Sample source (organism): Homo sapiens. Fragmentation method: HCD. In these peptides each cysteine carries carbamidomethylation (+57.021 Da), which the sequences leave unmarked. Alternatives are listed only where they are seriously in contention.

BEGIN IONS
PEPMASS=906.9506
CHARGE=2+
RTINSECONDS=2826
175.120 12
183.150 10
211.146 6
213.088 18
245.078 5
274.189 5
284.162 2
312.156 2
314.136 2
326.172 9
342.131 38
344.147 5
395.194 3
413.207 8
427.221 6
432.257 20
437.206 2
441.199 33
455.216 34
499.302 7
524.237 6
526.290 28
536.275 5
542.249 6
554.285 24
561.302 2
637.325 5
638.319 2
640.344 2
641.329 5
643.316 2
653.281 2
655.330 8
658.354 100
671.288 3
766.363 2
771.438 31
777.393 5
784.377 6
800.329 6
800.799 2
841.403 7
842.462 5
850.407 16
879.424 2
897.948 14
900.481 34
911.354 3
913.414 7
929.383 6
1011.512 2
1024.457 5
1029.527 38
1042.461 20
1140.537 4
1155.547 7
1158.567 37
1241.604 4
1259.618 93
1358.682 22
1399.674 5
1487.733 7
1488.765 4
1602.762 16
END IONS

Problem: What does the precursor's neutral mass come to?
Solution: 1811.887 Da. Working: subtract the proton mass 1.00728 from the m/z, then multiply by 2.

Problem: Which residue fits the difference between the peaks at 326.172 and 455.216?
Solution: The observed gap, 129.044, agrees with the residue mass of glutamate (E), 129.043.

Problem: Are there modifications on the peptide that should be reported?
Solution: No modification to report.

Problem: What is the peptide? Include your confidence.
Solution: LPDEVTEEELPEGTVR
Match probability: 99%

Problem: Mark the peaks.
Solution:
  658.354 y6+
  1259.618 y11+
  342.131 int PDE
  1029.527 y9+
  1158.567 y10+
  900.481 y8+
  455.216 b4+
  441.199 int PDEV
  771.438 y7+
  526.290 a5+
  554.285 b5+
  1358.682 y12+
  1042.461 b9+
  432.257 y4+
  213.088 int PD
  1602.762 y14+
  850.407 y15++
  897.948 precursor-H2O++
  175.120 y1+
  183.150 a2+
  326.172 b3+
  655.330 b6+
  1487.733 y13+
  1155.547 b10+
  913.414 b8+
  841.403 y15-H2O++
  427.221 a4+
  784.377 b7+
  211.146 b2+
  542.249 int PDEVT
  637.325 b6-H2O+
  344.147 int DEV
  536.275 b5-H2O+
  1024.457 b9-H2O+
  641.329 y6-NH3+
  274.189 y2+
  245.078 int DE
  1241.604 y11-H2O+
  671.288 int PDEVTE
  437.206 b4-H2O+
  561.302 y5+
  640.344 y6-H2O+
  1011.512 y9-H2O+
  766.363 b7-H2O+

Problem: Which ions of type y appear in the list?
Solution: y1, y2, y4, y5, y6, y7, y8, y9, y10, y11, y12, y13, y14 and y15.

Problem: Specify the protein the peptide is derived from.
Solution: Glycosyl-phosphatidylinositol-anchored molecule-like protein (GML, Q99445), residues 123 to 138.

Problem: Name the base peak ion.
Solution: The signal at m/z 658.354 corresponds to y6+, namely the last 6 residues (PEGTVR), charge 1+.

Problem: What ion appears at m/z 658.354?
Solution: Assignment for m/z 658.354: y6+, i.e. the last 6 residues (PEGTVR), charge 1+.